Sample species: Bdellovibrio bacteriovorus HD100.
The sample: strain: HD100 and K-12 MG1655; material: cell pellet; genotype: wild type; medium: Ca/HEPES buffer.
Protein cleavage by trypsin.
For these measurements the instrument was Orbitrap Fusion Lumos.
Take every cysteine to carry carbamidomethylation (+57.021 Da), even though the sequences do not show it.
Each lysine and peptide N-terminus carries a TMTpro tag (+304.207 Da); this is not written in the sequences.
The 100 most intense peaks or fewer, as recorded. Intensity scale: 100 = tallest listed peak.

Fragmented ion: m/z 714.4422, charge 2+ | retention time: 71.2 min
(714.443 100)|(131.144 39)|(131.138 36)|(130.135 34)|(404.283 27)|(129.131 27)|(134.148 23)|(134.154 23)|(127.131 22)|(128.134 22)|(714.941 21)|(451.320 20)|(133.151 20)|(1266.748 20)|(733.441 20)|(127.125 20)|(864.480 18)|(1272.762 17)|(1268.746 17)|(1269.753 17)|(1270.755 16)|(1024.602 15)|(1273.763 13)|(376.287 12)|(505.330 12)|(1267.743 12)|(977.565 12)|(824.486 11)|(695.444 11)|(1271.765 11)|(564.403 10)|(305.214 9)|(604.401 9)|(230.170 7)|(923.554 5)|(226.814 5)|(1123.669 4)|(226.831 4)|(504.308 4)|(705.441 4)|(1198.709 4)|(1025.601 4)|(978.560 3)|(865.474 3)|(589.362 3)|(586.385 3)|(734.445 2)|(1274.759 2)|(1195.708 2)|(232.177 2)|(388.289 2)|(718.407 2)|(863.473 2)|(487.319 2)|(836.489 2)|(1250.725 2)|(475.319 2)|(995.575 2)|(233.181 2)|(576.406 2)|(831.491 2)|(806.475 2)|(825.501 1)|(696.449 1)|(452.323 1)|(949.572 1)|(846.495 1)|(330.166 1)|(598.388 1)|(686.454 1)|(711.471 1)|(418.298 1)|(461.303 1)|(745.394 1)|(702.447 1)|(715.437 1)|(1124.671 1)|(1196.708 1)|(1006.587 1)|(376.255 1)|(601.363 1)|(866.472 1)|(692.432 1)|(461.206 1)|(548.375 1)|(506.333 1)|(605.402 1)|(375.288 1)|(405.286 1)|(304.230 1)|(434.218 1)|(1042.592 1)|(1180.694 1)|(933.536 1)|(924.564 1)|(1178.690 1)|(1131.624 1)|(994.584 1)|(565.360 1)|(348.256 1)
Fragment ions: y1 = 451.320 | y2 = 564.403 | y3 = 695.444 | y4 = 824.486 | y5 = 923.554 | y6 = 1024.602 | b1 = 404.283 | b2 = 505.330 | b3 = 604.401 | b4 = 733.441 | b5 = 864.480 | b6 = 977.565 | y4-H2O = 806.475 | y6-H2O = 1006.587 | b2-H2O = 487.319 | b3-H2O = 586.385 | a1 = 376.287 | a3 = 576.406 | a5 = 836.489 | a6 = 949.572 | precursor-H2O^2 = 705.441 | precursor^2 = 714.443 | internal TVE = 330.166 | internal TVEM = 461.206 | cleaved tag = 305.214 | reporter ion = 127.125 | reporter ion = 127.131 | reporter ion = 128.134 | reporter ion = 129.131 | reporter ion = 130.135 | reporter ion = 131.138 | reporter ion = 131.144 | reporter ion = 133.151 | reporter ion = 134.148 | reporter ion = 134.154 | b1 iso1 = 405.286 | y1 iso1 = 452.323 | b2 iso1 = 506.333 | b3 iso1 = 605.402 | y3 iso1 = 696.449 | precursor^2 iso1 = 714.941 | precursor^2 iso2 = 715.437 | b4 iso1 = 734.445 | y5 iso1 = 924.564 | y6 iso1 = 1025.601
Hits:
* VTVEMLK 0.99
Modifications: only the fixed ones; Formula: C52[13C]14H116N10[15N]4O17S; Calculated monoisotopic mass: 1426.8715 Da; Matched intensity: 75%; Backbone bonds with an ion: 6 of 6; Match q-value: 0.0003; Species: Bdellovibrio bacteriovorus; Precursor neutral mass: 1426.870 Da